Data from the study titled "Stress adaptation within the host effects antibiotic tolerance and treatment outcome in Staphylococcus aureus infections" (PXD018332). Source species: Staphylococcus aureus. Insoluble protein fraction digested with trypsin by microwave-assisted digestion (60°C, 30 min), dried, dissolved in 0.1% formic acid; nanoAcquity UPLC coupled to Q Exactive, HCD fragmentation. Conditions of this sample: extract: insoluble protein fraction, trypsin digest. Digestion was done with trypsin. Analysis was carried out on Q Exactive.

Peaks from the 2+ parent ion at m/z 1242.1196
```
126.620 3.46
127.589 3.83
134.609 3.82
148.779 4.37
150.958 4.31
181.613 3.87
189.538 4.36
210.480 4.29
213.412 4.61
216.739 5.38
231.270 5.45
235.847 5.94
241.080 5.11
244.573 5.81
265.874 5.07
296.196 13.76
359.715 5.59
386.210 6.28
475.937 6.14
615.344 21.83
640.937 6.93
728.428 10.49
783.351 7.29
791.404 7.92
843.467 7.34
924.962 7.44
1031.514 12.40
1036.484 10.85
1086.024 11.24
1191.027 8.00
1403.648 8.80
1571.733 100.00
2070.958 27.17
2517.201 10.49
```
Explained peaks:
615.344	y6
728.428	y7 +I
1031.514	y10 +GMD
1403.648	y13 +DQE
1571.733	y15 +PA
2070.958	y20
296.196	b3-18
Top hit: ITVVPSDSIPADQEGMDIGPNTVK [90%]
Mass error: -0.6 ppm
Bonds covered: 6 of 23